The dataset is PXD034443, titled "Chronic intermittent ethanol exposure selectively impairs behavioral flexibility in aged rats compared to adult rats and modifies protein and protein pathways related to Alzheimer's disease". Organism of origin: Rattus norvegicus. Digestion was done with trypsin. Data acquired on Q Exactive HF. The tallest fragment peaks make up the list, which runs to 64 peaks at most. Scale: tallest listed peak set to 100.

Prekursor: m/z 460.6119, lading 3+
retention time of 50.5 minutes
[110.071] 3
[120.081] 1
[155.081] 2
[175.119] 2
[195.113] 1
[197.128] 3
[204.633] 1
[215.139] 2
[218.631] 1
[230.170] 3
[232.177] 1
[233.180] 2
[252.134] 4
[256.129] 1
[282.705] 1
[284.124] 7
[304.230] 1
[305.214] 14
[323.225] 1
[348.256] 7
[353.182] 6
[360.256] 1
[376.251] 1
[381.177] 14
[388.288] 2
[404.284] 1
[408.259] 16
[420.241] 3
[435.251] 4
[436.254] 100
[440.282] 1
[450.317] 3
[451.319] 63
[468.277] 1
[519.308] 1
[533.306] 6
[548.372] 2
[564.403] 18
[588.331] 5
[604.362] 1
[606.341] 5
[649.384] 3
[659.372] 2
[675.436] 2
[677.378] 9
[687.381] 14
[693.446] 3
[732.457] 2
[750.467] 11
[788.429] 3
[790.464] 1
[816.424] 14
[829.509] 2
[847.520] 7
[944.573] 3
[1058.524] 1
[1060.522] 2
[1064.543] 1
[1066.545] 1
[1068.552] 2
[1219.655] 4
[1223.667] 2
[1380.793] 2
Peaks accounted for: 451.32 y1 +K(tmtpro), 564.40 y2 +I, 282.71 y2²⁺, 693.45 y3 +E, 750.47 y4 +G, 847.52 y5 +P, 944.57 y6 +P, 436.25 b1 +(tmtpro)-M, 533.31 b2 +P, 687.38 b4 +PG, 816.42 b5 +E, 675.44 y3-H2O, 732.46 y4-H2O, 829.51 y5-H2O, 408.26 a1, 788.43 a5, 155.08 int(PG), 195.11 int(PP), 252.13 int(PPG), 284.12 int(PGE), 381.18 int(PPGE), 305.21 whole tag
Peptide call: (tmtpro)-MPPGEIK(tmtpro), very high, 99%
Modified residues: a TMTpro tag on the N-terminus and a TMTpro tag on K7
Molecular formula: C50[13C]14H108N10[15N]4O16S
Precursor mass error: -0.1 ppm
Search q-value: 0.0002
Source protein: NADH dehydrogenase [ubiquinone] iron-sulfur protein 2, mitochondrial (Ndufs2, Q641Y2)
Taxon: Rattus norvegicus
Residues whose order the peaks leave open: none